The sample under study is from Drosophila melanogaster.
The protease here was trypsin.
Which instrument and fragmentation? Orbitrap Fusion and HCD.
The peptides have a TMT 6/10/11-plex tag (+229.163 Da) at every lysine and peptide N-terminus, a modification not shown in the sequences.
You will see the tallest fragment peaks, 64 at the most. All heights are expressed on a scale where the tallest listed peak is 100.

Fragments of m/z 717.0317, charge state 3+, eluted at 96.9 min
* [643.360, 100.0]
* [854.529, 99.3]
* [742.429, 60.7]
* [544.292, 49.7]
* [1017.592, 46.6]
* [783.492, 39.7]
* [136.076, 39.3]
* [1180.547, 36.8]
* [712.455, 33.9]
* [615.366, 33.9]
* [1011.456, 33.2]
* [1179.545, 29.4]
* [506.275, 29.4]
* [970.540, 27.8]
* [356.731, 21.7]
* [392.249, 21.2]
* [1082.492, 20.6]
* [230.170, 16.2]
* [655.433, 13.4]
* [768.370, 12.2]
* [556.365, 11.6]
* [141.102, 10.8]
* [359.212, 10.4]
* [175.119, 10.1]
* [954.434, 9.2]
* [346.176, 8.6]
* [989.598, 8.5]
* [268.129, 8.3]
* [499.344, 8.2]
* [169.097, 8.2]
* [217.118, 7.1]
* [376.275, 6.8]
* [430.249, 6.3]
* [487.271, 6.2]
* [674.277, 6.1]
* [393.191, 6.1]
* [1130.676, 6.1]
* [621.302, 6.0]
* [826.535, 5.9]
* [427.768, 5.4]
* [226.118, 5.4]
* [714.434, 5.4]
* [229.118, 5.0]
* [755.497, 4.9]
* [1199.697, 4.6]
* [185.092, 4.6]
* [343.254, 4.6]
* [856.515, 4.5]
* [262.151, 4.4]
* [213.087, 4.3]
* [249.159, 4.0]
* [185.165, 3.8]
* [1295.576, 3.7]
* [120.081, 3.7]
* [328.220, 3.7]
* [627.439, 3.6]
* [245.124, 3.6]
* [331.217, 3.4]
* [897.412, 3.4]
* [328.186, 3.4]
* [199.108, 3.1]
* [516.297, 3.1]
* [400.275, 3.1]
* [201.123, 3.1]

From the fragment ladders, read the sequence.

Precursor m/z = 717.0317, charge = 3+, neutral mass = 2148.073 Da.

y ladder, read from the C-terminal end, beginning with water plus a proton (19.018):
y1 175.119: +156.101 = R
y2 262.151: +87.032 = S
y3 393.191: +131.040 = M
y4 506.275: +113.084 = L/I
y5 621.302: +115.027 = D
y6 768.370: +147.068 = F
y7 897.412: +129.042 = E
y8 954.434: +57.022 = G
y9 1011.456: +57.022 = G
y10 1082.492: +71.036 = A
y11 1179.545: +97.053 = P
Step from the last y ion to MH+: 969.54 = an unresolved gap

b series read N-terminus first; origin at a proton (1.007):
b1 359.212: +358.205 = E with the terminal +229.16
b2 430.249: +71.037 = A
b3 487.271: +57.022 = G
b4 544.292: +57.021 = G
b5 643.360: +99.068 = V
b6 742.429: +99.069 = V
b8 970.540: +228.111 = a gap that fits D + L/I, or E + V, or M + P (order open)

Together the steps give EAGGVV[228.111 Da]PAGGEFDLMSR, with each open stretch written as its mass. Any L could be I.

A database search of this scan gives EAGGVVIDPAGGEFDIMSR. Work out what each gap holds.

- ID: calculated 228.111, observed 228.111
Total: 2148.072 Da calculated, 2148.073 Da from the precursor.

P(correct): 0.99
Peak assignments: 120.081: F immonium, 141.102: int. PA-CO, 169.097: int. PA, 175.119: y1, 185.092: int. DP-CO, 201.123: int. ID-CO, 213.087: int. DP, 226.118: int. PAG, 229.118: int. ID, 230.170: whole tag, 245.124: y2-NH3, 262.151: y2, 328.186: int. VID, 331.217: a1, 359.212: b1, 393.191: y3, 430.249: b2, 487.271: b3, 506.275: y4, 516.297: a4, 544.292: b4, 615.366: a5, 621.302: y5, 643.360: b5, 714.434: a6, 742.429: b6, 768.370: y6, 897.412: y7, 954.434: y8, 970.540: b8, 1011.456: y9, 1082.492: y10, 1179.545: y11, 1180.547: y11 M+1